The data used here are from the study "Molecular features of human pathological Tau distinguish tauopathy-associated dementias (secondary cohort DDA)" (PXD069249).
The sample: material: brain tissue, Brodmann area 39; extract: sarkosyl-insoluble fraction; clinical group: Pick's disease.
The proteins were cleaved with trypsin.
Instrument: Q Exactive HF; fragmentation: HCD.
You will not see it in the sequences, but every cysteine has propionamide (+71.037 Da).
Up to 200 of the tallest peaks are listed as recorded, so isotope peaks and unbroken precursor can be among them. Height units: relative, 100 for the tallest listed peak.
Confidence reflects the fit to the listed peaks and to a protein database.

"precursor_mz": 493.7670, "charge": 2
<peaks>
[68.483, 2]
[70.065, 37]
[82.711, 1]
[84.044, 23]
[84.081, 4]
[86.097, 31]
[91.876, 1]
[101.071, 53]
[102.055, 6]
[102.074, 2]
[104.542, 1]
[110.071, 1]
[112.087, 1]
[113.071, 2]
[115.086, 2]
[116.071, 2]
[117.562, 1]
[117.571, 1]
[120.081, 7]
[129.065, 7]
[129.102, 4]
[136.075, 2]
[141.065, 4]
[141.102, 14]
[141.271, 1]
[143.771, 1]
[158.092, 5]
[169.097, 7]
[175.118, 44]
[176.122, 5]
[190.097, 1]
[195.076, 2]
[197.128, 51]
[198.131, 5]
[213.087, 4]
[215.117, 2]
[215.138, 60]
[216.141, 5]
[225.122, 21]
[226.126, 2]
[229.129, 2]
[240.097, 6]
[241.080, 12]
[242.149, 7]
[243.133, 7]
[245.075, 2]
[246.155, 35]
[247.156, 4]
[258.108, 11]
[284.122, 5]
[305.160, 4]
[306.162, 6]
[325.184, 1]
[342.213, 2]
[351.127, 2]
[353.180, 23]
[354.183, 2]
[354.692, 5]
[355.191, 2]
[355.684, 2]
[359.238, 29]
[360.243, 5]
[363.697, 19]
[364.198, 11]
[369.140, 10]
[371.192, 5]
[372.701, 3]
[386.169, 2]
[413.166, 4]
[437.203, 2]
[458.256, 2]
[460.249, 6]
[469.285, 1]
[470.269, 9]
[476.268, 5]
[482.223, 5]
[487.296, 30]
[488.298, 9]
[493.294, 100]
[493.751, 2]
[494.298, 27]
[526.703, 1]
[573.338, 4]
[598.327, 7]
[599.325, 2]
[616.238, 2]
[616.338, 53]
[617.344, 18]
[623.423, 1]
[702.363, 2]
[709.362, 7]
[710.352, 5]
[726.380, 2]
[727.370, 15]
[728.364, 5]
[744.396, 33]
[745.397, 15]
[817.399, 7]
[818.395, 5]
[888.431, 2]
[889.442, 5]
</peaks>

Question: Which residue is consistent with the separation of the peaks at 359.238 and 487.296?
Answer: That is a gap of 128.058, so it matches glutamine (Q) (residue mass 128.059).

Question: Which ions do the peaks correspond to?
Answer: 175.118 -> y1, 246.155 -> y2, 359.238 -> y3, 487.296 -> y4, 616.338 -> y5, 744.396 -> y6, 372.701 -> y6^2, 243.133 -> b2, 371.192 -> b3, 158.092 -> y1-NH3, 229.129 -> y2-NH3, 342.213 -> y3-NH3, 469.285 -> y4-H2O, 470.269 -> y4-NH3, 598.327 -> y5-H2O, 726.380 -> y6-H2O, 727.370 -> y6-NH3, 363.697 -> y6-H2O^2, 225.122 -> b2-H2O, 353.180 -> b3-H2O, 482.223 -> b4-H2O, 102.055 -> a1, 215.138 -> a2, 240.097 -> int. QE-H2O, 242.149 -> int. LQ, 258.108 -> int. QE, 84.044 -> immonium E-H2O, 86.097 -> immonium L/I, 101.071 -> immonium Q, 112.087 -> immonium R-NH3, 102.074 -> immonium Q+i, 176.122 -> y1+i, 216.141 -> a2+i, 226.126 -> b2-H2O+i, 247.156 -> y2+i, 354.183 -> b3-H2O+i, 360.243 -> y3+i, 364.198 -> y6-H2O^2+i, 488.298 -> y4+i, 599.325 -> y5-H2O+i, 617.344 -> y5+i, 745.397 -> y6+i

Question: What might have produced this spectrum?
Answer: ELQEQLAR (99%)

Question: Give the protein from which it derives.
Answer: Glial fibrillary acidic protein (GFAP, P14136), residues 210 to 217.

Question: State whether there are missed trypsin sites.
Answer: Missed sites: 0.